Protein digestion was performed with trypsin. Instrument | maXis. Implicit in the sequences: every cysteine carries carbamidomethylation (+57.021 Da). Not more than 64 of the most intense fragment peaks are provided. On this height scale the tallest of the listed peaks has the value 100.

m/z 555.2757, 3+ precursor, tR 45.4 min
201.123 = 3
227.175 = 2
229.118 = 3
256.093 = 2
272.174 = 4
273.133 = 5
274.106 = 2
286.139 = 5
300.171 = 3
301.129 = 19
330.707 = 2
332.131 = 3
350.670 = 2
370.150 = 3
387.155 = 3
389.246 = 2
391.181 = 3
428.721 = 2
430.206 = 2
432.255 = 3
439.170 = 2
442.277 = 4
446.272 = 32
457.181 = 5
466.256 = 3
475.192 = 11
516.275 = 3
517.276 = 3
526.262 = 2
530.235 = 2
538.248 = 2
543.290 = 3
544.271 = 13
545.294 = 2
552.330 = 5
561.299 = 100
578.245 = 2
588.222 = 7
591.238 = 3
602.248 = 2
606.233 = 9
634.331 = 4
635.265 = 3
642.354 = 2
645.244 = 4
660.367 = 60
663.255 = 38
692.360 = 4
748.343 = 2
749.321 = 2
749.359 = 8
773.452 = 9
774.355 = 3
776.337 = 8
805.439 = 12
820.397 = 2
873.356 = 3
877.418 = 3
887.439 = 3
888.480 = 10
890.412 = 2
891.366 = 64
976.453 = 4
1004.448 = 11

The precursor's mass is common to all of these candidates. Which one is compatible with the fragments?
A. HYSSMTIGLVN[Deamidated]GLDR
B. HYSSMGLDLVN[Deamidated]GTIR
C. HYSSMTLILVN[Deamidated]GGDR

B, that is, HYSSMGLDLVN[Deamidated]GTIR. b and y ions matched to peaks: 3 for A, 14 for B and 3 for C.

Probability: 99%
What each peak is: 201.123 [internal LD-CO] | 229.118 [internal LD] | 273.133 [a2+] | 286.139 [internal GLD] | 301.129 [b2+] | 332.131 [b6++] | 370.150 [b3-H2O+] | 389.246 [y3+] | 446.272 [y4+] | 457.181 [b4-H2O+] | 475.192 [b4+] | 543.290 [y5-H2O+] | 544.271 [y5-NH3+] | 561.299 [y5+] | 588.222 [b5-H2O+] | 606.233 [b5+] | 642.354 [y6-H2O+] | 645.244 [b6-H2O+] | 660.367 [y6+] | 663.255 [b6+] | 748.343 [a7+] | 773.452 [y7+] | 776.337 [b7+] | 873.356 [b8-H2O+] | 888.480 [y8+] | 891.366 [b8+] | 976.453 [a9+] | 1004.448 [b9+]